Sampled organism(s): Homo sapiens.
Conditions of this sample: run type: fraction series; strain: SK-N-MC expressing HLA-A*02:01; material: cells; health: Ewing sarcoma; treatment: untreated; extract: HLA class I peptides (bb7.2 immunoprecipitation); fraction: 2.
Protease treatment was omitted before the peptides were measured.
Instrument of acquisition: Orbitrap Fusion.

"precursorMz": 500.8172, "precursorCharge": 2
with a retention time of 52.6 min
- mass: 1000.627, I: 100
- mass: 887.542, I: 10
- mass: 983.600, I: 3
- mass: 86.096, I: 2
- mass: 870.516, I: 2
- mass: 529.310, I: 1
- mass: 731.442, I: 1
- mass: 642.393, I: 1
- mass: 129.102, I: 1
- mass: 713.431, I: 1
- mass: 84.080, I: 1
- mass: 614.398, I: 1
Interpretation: unknown